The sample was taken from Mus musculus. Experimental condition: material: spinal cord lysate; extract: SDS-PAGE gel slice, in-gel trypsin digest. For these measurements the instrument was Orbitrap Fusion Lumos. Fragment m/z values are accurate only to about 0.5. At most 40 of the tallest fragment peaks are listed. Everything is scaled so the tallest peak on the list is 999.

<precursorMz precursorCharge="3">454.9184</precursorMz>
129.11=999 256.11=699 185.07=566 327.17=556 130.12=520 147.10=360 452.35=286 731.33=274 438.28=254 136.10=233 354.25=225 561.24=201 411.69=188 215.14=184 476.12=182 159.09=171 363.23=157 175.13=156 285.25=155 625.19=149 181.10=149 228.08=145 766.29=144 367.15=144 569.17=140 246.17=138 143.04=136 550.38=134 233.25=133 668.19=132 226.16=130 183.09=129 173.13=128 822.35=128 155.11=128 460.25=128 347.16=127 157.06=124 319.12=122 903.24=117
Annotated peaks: 129.11 y(1)-H2O | 147.10 y(1) | 228.08 y(2)-H2O | 246.17 y(2) | 347.16 y(3) | 363.23 y(7) 2+ | 411.69 y(8) 2+ | 452.35 b(9) 2+ | 460.25 y(4) | 476.12 y(9) 2+ | 550.38 b(11)-H2O 2+ | 569.17 y(11) 2+ | 766.29 b(8) | 822.35 y(8) | 903.24 b(9)
Assignment: [Dehydrated]-EDSVKPGAHLTVK (99%)
Calculated monoisotopic mass: 1361.7303 Da | Precursor error: +2.2 ppm | Share of listed intensity explained: 37% | Bonds covered: 9 of 12 | Organism: Mus musculus